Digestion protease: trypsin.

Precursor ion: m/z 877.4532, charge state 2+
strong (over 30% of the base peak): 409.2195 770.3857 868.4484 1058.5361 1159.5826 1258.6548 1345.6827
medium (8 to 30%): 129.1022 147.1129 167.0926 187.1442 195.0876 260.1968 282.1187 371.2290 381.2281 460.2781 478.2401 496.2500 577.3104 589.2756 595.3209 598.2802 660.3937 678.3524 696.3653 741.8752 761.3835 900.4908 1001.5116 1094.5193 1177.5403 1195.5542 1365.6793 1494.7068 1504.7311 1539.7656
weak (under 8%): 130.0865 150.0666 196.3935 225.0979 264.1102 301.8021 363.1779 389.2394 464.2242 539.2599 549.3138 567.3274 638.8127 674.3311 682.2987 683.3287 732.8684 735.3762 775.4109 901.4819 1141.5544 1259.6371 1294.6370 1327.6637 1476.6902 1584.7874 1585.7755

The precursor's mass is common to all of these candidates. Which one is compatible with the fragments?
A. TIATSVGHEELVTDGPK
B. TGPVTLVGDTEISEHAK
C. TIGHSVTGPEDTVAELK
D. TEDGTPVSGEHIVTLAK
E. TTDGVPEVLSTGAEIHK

Choice C (TIGHSVTGPEDTVAELK). b and y ions matched in the spectrum: 3 for A, 1 for B, 25 for C, 1 for D and 1 for E.

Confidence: 0.99
Labelled peaks: 129.1022 (y1-H2O), 130.0865 (y1-NH3), 147.1129 (y1), 167.0926 (int GH-CO), 187.1442 (a2), 195.0876 (int GH), 225.0979 (int HS), 260.1968 (y2), 264.1102 (int GHS-H2O), 282.1187 (int GHS), 371.2290 (y3-H2O), 389.2394 (y3), 409.2195 (b4), 460.2781 (y4), 478.2401 (b5-H2O), 496.2500 (b5), 567.3274 (a6), 577.3104 (b6-H2O), 589.2756 (b12-H2O++), 595.3209 (b6), 598.2802 (b12++), 638.8127 (b13-H2O++), 660.3937 (y6), 674.3311 (b14-H2O++), 678.3524 (b7-H2O), 683.3287 (b14++), 696.3653 (b7), 732.8684 (y14-H2O++), 735.3762 (b8-H2O), 741.8752 (y14++), 761.3835 (y15-H2O++), 770.3857 (y15++), 775.4109 (y7), 868.4484 (precursor-H2O++), 1001.5116 (y9), 1058.5361 (y10), 1094.5193 (b11), 1159.5826 (y11), 1177.5403 (b12-H2O), 1195.5542 (b12), 1258.6548 (y12), 1294.6370 (b13), 1327.6637 (y13-H2O), 1345.6827 (y13), 1365.6793 (b14), 1476.6902 (b15-H2O), 1494.7068 (b15), 1539.7656 (y15)